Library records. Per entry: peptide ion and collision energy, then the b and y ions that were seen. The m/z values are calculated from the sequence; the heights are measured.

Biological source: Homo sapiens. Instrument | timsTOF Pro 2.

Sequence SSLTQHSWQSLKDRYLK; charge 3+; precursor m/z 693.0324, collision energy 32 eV
371.180:35 [b_7^2]
389.203:60 [b_4]
464.220:72 [b_8^2]
511.803:100 [y_8^2]
517.262:26 [b_5]
571.765:50 [b_10^2]
575.833:73 [y_9^2]
579.361:83 [y_4]
654.321:41 [b_6]
668.872:43 [y_10^2]
694.388:88 [y_5]
712.388:73 [y_11^2]
741.353:56 [b_7]
780.918:66 [y_12^2]
822.483:36 [y_6]
827.918:67 [b_14^2]
844.947:57 [y_13^2]
895.471:90 [y_14^2]
909.450:60 [b_15^2]
927.432:50 [b_8]
952.013:26 [y_15^2]
965.992:34 [b_16^2]
1022.599:24 [y_8]
1055.490:65 [b_9]
1142.522:19 [b_10]
1150.658:26 [y_9]

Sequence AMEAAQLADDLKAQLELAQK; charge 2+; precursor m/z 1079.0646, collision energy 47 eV
275.171:100 [y_2]
602.260:64 [b_6]
715.344:72 [b_7]
786.381:91 [b_8]
829.478:59 [y_7]
900.515:82 [y_8]
1016.435:84 [b_10]
1256.721:33 [y_11]
1442.785:56 [y_13]
1555.869:94 [y_14]

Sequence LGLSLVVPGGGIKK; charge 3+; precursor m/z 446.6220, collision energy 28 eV
275.208:31 [y_2]
328.708:49 [y_7^2]
371.229:33 [b_4]
388.292:29 [y_3]
445.313:8 [y_4]
484.313:37 [b_5]
484.319:32 [y_10^2]
502.335:19 [y_5]
559.356:20 [y_6]
583.381:21 [b_6]
656.409:100 [y_7]
755.477:31 [y_8]
854.546:20 [y_9]
967.630:29 [y_10]